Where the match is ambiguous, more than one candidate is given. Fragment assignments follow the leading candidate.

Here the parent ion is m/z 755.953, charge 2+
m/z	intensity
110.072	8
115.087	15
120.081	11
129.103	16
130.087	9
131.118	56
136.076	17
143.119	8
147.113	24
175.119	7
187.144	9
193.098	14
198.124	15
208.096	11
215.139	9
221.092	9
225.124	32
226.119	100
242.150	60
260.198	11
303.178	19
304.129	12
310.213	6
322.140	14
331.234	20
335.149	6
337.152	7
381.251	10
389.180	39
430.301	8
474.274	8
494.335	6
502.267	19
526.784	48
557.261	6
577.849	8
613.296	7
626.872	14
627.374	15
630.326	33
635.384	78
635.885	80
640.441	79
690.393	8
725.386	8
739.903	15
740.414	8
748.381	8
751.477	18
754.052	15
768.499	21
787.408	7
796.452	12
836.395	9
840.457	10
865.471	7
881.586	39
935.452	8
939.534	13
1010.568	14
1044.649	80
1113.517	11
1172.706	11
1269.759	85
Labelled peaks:
y1-H2O 129.103
y1-NH3 130.087
immonium Y 136.076
y1 147.113
QP-CO internal 198.124
b2-NH3 225.124
QP internal 226.119
b2 242.150
y2 260.198
PLV internal 310.213
y3 331.234
PLVA internal 381.251
PQY internal 389.180
y4 430.301
PLVAI internal 494.335
PQYL internal 502.267
b5-NH3 613.296
y11-NH3(2+) 626.872
y11-NH3(2+) iso1 627.374
b5 630.326
y11(2+) 635.384
y11(2+) iso1 635.885
y6 640.441
y7-NH3 751.477
y7 768.499
y8 881.586
y9 1044.649
y10 1172.706
y11 1269.759
Candidate: LQPQYLQPLVAIK
ID confidence: 99%
Chemical formula: C72H119N17O18 | Theoretical neutral mass: 1509.8919 Da | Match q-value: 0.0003 | Protein match: Sodium/potassium-transporting ATPase subunit beta (atp1b1a, Q6NYH5) | Location: 251-263 | Neutral mass: 1509.891 Da | Cleavage: one end was not made by the enzyme

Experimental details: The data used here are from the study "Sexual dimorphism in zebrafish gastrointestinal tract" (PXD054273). Sample species: Danio rerio. Conditions of this sample: material: gastrointestinal tract. Proteolysis: trypsin. Recorded with HCD fragmentation (instrument: Q Exactive HF).